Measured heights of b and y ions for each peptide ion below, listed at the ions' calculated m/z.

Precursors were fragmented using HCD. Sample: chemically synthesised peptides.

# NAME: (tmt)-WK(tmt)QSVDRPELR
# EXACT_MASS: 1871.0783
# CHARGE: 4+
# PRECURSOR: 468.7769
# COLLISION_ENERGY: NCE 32
  175.119 | 2500 y1
  257.653 | 1000 y4(2+)
  288.203 | 7002 y2
  335.703 | 6499 y5(2+)
  387.257 | 2000 b2(2+)
  416.250 | 500 b1
  451.287 | 2500 b3(2+)
  453.603 | 5000 b7(3+)
  486.286 | 2000 y10(3+)
  494.803 | 3501 b4(2+)
  514.298 | 5498 y4
  528.968 | 10000 b9(3+)
  544.337 | 2000 b5(2+)
  550.296 | 1000 y9(2+)
  566.663 | 3000 b10(3+)
  601.850 | 6499 b6(2+)
END

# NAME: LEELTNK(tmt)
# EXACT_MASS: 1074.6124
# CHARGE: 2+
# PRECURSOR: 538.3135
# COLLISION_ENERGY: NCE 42
  243.134 | 10000 b2
  372.177 | 2700 b3
  376.276 | 5498 y1
  490.319 | 6899 y2
  591.366 | 8901 y3
  704.450 | 2700 y4
  833.493 | 1700 y5
END

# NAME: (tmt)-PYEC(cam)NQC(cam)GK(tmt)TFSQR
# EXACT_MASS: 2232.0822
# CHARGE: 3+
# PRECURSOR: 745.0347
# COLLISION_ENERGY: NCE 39
  175.119 | 10000 y1
  303.178 | 700 y2
  390.210 | 1700 y3
  490.286 | 2900 b2
  526.806 | 500 y7(2+)
  537.278 | 1700 y4
  606.821 | 700 y8(2+)
  619.329 | 4800 b3
  638.326 | 2000 y5
  670.851 | 600 y9(2+)
  727.872 | 1801 y10(2+)
  779.360 | 1801 b4
  798.389 | 1400 b9(2+)
  807.888 | 800 y11(2+)
  848.913 | 900 b10(2+)
  872.409 | 800 y12(2+)
  893.402 | 1700 b5
  953.940 | 600 y13(2+)
  1021.461 | 1400 b6
  1029.993 | 2500 b13(2+)
  1052.605 | 700 y7
  1181.492 | 600 b7
END

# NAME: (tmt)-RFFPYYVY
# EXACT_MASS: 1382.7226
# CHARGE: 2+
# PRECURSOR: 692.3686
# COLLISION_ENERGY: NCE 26
  182.081 | 700 y1
  281.150 | 1200 y2
  386.271 | 200 b1
  389.234 | 300 b4(2+)
  444.213 | 200 y3
  470.766 | 1200 b5(2+)
  552.297 | 7002 b6(2+)
  601.832 | 10000 b7(2+)
  680.408 | 700 b3
  704.329 | 500 y5
  940.524 | 1500 b5
  1103.588 | 3201 b6
  1202.656 | 700 b7
END

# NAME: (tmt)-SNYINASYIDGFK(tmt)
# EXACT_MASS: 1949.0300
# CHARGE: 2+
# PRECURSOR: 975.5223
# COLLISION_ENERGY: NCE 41
  317.202 | 4199 b1
  376.276 | 7700 y1
  431.245 | 8599 b2
  523.344 | 1300 y2
  565.308 | 600 y8(2+)
  580.366 | 10000 y3
  594.308 | 9502 b3
  695.393 | 2500 y4
  707.393 | 3501 b4
  808.477 | 1200 y5
  821.435 | 4600 b5
  892.473 | 2000 b6
  971.540 | 600 y6
  979.505 | 1700 b7
  1058.572 | 1000 y7
  1129.609 | 300 y8
  1142.568 | 300 b8
  1243.652 | 500 y9
  1370.679 | 400 b10
END

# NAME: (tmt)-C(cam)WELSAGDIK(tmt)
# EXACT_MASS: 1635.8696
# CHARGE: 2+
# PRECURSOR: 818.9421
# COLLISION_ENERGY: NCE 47
  376.276 | 3701 y1
  390.201 | 10000 b1
  489.360 | 2700 y2
  576.280 | 2000 b2
  604.387 | 200 y3
  661.408 | 300 y4
  705.323 | 3201 b3
  732.445 | 200 y5
  818.407 | 700 b4
  819.477 | 300 y6
  905.439 | 400 b5
  1148.524 | 200 b8
END

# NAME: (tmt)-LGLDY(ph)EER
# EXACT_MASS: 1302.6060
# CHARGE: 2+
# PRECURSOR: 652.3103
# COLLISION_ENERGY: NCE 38
  175.119 | 10000 y1
  304.162 | 4299 y2
  343.254 | 3701 b1
  400.276 | 2400 b2
  433.204 | 500 y3
  513.360 | 1899 b3
  628.387 | 8999 b4
  676.234 | 5801 y4
  791.261 | 700 y5
  871.416 | 2000 b5
  904.345 | 800 y6
  961.366 | 3799 y7
  1000.459 | 2500 b6
  1129.502 | 3201 b7
END

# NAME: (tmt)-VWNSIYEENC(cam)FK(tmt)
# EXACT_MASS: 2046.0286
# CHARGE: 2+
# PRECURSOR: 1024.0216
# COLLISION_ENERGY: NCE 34
  329.239 | 10000 b1
  376.276 | 4199 y1
  515.318 | 2900 b2
  523.344 | 2100 y2
  629.361 | 3000 b3
  683.375 | 1899 y3
  716.393 | 3701 b4
  797.418 | 2800 y4
  829.477 | 3101 b5
  926.460 | 2300 y5
  992.540 | 1700 b6
  1055.503 | 1600 y6
  1121.583 | 1500 b7
  1218.566 | 2500 y7
  1250.625 | 700 b8
  1331.650 | 600 y8
  1364.668 | 200 b9
  1418.682 | 800 y9
  1524.699 | 200 b10
  1532.725 | 600 y10
  1718.805 | 600 y11
END

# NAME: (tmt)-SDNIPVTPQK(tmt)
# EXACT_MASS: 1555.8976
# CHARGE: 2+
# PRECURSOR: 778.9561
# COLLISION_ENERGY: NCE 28
  317.202 | 500 b1
  376.276 | 1200 y1
  432.229 | 3000 b2
  449.782 | 200 y6(2+)
  546.272 | 2500 b3
  601.387 | 5200 y3
  659.356 | 7900 b4
  702.435 | 1801 y4
  756.409 | 500 b5
  801.503 | 300 y5
  855.477 | 1400 b6
  898.556 | 10000 y6
  956.525 | 2300 b7
  1011.640 | 500 y7
  1125.683 | 1200 y8
  1181.636 | 400 b9
  1240.710 | 200 y9
END

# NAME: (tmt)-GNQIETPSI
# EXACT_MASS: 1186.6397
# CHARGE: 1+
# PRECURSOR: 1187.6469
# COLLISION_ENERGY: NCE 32
  287.192 | 400 b1
  316.187 | 500 y3
  401.235 | 1400 b2
  417.234 | 300 y4
  529.293 | 5698 b3
  642.377 | 4700 b4
  771.420 | 10000 b5
  872.468 | 7300 b6
  969.520 | 100 b7
  1056.552 | 600 b8
END

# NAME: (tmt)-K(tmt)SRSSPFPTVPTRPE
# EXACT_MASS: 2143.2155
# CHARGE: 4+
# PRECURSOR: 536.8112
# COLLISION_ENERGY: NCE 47
  148.060 | 500 y1
  245.113 | 5098 y2
  277.525 | 800 b3(3+)
  294.218 | 300 b1(2+)
  300.161 | 800 y5(2+)
  306.536 | 500 b4(3+)
  335.547 | 900 b5(3+)
  337.734 | 300 b2(2+)
  367.898 | 1600 b6(3+)
  401.214 | 600 y3
  415.784 | 700 b3(2+)
  416.920 | 1000 b7(3+)
  449.271 | 300 b8(3+)
  459.300 | 600 b4(2+)
  502.262 | 2900 y4
  502.816 | 1200 b5(2+)
  551.343 | 1899 b6(2+)
  587.428 | 300 b1
  599.315 | 10000 y5
  624.877 | 2600 b7(2+)
  673.403 | 300 b8(2+)
  698.383 | 1400 y6
  723.927 | 200 b9(2+)
  799.431 | 1200 y7
  896.484 | 700 y8
END

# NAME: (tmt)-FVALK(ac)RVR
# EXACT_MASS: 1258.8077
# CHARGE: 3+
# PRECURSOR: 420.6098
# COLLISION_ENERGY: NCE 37
  175.119 | 5801 y1
  274.187 | 2200 y2
  300.701 | 400 y4(2+)
  357.243 | 400 y5(2+)
  377.239 | 7002 b1
  392.761 | 1000 y6(2+)
  430.288 | 300 y3
  442.295 | 2200 y7(2+)
  476.307 | 9600 b2
  493.821 | 3501 b6(2+)
  543.355 | 900 b7(2+)
  547.344 | 10000 b3
  600.394 | 700 y4
  660.428 | 2200 b4
  713.478 | 500 y5
  784.515 | 800 y6
  830.534 | 400 b5
END

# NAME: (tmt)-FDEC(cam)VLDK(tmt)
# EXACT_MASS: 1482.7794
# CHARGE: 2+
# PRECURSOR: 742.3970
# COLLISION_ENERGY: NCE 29
  376.276 | 10000 y1
  377.239 | 1200 b1
  491.303 | 1400 y2
  492.266 | 4299 b2
  604.387 | 1801 y3
  621.308 | 1899 b3
  703.455 | 1100 y4
  781.339 | 800 b4
  863.486 | 1801 y5
  880.407 | 1600 b5
  992.528 | 3301 y6
  993.491 | 1899 b6
  1107.555 | 2000 y7
  1108.518 | 8799 b7
END